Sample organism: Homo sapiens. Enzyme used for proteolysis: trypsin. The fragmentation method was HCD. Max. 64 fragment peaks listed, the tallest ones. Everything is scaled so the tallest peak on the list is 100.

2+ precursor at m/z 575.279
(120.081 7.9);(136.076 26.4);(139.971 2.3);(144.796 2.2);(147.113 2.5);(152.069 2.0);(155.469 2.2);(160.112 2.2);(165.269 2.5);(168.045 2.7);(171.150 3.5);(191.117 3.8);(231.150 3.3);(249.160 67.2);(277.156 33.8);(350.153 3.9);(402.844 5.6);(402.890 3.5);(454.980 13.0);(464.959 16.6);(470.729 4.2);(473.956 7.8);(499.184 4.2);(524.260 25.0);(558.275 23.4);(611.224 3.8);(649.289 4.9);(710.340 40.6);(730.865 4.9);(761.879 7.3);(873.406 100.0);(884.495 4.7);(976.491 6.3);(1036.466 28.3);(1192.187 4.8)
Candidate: IYYWYWR
How sure: confident
Modifications: none | Monoisotopic mass: 1148.5444 Da | From protein: Monoacylglycerol lipase ABHD6 (ABHD6, Q9BV23) | Taxon: Homo sapiens | Neutral mass: 1148.543 Da | Residues the ladder does not order: Y5-R7
Assignments:
136.076 imm(Y)
249.160 a2
277.156 b2
524.260 y3
710.340 y4
873.406 y5
1036.466 y6